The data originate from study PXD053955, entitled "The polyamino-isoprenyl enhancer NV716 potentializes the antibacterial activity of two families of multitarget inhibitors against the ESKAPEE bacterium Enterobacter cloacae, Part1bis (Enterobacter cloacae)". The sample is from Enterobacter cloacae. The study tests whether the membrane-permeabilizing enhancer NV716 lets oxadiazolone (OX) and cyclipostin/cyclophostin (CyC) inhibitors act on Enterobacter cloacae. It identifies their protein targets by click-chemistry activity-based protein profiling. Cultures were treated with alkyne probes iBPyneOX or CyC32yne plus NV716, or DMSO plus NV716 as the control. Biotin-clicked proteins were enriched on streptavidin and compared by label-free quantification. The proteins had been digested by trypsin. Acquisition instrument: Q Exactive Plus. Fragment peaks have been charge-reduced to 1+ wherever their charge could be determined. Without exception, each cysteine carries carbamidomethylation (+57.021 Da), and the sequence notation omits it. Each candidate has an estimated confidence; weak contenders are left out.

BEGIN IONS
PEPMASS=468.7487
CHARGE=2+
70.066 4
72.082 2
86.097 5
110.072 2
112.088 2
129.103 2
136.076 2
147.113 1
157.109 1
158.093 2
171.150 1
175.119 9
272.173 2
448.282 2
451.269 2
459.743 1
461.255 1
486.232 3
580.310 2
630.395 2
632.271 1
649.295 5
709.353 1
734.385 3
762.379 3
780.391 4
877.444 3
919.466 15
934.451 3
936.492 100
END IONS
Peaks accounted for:
175.119 y1
451.269 y3
580.310 y4
709.353 y5
780.391 y6
486.232 b4
649.295 b5
762.379 b6
157.109 y1-H2O
158.093 y1-NH3
632.271 b5-NH3
734.385 a6
459.743 precursor-H2O++
936.492 precursor
86.097 imm L/I
112.088 imm R-NH3
136.076 imm Y
Peptide call: RAEEYLR - 0.99
PTMs: none
Theoretical neutral mass: 935.4825 Da
Error: +0.4 ppm
Matched intensity: 78%
Bond coverage: 6 of 6
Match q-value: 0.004
Precursor neutral mass: 935.483 Da
Order taken from the database: none